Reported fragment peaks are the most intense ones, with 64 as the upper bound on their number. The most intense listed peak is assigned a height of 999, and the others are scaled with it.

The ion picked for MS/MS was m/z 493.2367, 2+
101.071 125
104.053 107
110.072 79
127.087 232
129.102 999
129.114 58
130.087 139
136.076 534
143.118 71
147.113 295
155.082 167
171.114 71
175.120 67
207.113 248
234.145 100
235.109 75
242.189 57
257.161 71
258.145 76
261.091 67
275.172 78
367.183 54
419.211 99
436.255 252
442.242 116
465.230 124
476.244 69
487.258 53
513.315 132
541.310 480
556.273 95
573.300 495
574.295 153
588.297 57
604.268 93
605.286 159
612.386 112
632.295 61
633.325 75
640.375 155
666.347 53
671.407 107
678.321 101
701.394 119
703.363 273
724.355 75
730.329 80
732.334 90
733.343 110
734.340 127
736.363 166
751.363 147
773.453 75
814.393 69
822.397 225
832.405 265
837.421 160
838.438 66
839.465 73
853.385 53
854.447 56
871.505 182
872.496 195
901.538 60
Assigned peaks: 101.07 [Q immonium], 129.10 [y1-H2O], 130.09 [y1-NH3], 136.08 [Y immonium], 147.11 [y1], 207.11 [a2], 234.15 [y2], 235.11 [b2], 367.18 [y6-H2O^2+], 734.34 [y6-NH3], 751.36 [y6], 822.40 [y7]
Possible sequences:
1. YAQEPYSK | almost certain
PTMs: none
Elemental formula: C45H64N10O15
Theoretical neutral mass: 984.4553 Da
Precursor mass error: +3.6 ppm
Intensity explained: 32%
Bond coverage: 4 of 7
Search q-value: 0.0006
Source protein: Acetyl-CoA hydrolase/transferase (Celly_2056, F0REA3)
Observed mass: 984.459 Da
Residues the ladder does not order: Q3-Y6
Further peaks fit a co-eluting peptide: ERVGVVTSNKMEK, 3+, precursor 492.93. Ions: 442.24 [b4], 541.31 [b5], 640.38 [b6], 736.36 [y6]

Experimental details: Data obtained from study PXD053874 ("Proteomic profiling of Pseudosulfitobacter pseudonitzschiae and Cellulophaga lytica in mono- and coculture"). Species listed for the study: Cellulophaga lytica and Pseudosulfitobacter pseudonitzschiae. The sample: material: cells from agar colonies; medium: RMAR agar (1.2% agar). Digestion enzyme: trypsin. Mass spectrometer Orbitrap Exploris 480, fragmentation HCD.